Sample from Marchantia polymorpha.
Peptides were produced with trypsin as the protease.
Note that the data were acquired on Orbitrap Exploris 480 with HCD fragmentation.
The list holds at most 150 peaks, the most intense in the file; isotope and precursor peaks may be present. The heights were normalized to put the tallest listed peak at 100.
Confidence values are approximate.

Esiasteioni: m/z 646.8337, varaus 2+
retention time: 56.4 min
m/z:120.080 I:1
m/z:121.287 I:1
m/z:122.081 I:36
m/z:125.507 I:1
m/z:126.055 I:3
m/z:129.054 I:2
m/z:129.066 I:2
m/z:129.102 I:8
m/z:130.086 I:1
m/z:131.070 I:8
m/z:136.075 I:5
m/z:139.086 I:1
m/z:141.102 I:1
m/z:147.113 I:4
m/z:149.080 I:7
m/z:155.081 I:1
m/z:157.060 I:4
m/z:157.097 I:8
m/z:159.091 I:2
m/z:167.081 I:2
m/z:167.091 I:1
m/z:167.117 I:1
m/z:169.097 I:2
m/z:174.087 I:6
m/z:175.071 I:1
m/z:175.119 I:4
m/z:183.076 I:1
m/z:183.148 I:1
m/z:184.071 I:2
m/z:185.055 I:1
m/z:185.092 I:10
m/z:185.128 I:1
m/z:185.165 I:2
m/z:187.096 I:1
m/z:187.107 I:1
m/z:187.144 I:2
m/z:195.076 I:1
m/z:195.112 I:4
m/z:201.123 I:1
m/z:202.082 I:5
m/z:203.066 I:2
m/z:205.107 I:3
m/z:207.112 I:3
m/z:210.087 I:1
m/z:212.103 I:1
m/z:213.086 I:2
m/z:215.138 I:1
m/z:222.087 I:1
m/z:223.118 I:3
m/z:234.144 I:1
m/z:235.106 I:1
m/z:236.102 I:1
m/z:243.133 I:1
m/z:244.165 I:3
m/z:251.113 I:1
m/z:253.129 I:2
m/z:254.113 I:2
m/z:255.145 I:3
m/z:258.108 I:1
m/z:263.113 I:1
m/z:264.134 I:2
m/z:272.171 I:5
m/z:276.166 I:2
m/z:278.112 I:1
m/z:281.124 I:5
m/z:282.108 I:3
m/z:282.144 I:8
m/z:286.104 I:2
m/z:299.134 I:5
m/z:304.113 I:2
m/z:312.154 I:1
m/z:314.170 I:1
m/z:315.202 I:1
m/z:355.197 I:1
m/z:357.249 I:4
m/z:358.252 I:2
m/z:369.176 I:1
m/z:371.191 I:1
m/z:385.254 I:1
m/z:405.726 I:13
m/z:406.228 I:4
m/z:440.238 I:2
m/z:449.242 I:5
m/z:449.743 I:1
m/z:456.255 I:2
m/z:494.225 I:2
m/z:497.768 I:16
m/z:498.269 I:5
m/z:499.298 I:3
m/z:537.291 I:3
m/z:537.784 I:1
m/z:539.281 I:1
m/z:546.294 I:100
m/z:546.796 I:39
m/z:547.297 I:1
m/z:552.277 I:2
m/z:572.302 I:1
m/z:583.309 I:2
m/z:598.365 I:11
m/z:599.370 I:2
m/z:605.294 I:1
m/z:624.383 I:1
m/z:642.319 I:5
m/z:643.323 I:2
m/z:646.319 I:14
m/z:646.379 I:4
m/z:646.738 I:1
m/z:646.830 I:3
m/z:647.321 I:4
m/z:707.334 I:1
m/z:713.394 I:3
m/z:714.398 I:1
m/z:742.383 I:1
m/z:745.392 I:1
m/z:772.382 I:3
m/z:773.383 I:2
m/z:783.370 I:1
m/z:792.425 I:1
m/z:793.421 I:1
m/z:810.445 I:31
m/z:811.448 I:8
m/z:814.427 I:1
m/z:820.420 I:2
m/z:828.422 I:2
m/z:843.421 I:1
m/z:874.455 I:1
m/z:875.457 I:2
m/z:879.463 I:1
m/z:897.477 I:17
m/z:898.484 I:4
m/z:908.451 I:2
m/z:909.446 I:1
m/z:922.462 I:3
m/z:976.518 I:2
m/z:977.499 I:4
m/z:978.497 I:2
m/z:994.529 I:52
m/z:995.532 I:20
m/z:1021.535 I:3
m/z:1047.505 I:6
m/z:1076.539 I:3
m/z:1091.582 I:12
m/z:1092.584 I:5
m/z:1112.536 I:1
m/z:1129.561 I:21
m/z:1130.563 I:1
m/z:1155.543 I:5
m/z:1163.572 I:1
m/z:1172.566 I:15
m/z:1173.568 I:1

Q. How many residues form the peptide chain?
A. Its length is 12 residues.

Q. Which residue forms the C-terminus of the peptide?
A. Residue: arginine (R).

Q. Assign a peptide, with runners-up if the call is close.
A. NSPPSPDVNLPR
Probability correct: 99%

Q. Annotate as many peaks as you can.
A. 546.294 (y10^2), 994.529 (y9), 546.796 (y10^2 M+1), 810.445 (y7), 995.532 (y9 M+1), 897.477 (y8), 497.768 (y9^2), 405.726 (y7^2), 1091.582 (y10), 598.365 (y5), 185.092 (int(SP)), 282.144 (int(SPP)), 811.448 (y7 M+1), 157.097 (int(SP-28)), 174.087 (a2), 299.134 (b3), 1092.584 (y10 M+1), 202.082 (b2), 281.124 (b3-18), 449.242 (y8^2), 498.269 (y9^2 M+1), 272.171 (y2), 406.228 (y7^2 M+1), 175.119 (y1), 898.484 (y8 M+1), 977.499 (y9-17), 195.112 (int(PP)), 713.394 (y6), 499.298 (y4), 646.830 (prec^2), 282.108 (b3-17), 537.291 (y10-18^2), 255.145 (y2-17), 494.225 (int(PPSPD)), 599.370 (y5 M+1), 167.081 (int(SP-18)), 978.497 (y9-17 M+1), 184.071 (b2-18), 213.086 (int(PD)), 440.238 (y8-18^2), 976.518 (y9-18), 264.134 (int(SPP-18)), 167.117 (int(PP-28)), 385.254 (y3), 369.176 (int(SPPS)), 449.743 (y8^2 M+1), 539.281 (int(PDVNL)), 879.463 (y8-18), 537.784 (y10-17^2), 547.297 (y10^2 M+2), 312.154 (int(PDV)), 185.055 (b2-17), 714.398 (y6 M+1)
Probably mixed in: RLADADVSVEEQHNLLK, 3+, precursor 646.34. Ions: 147.113 (y1), 456.255 (b4), 624.383 (y5), 642.319 (b6), 828.422 (b8)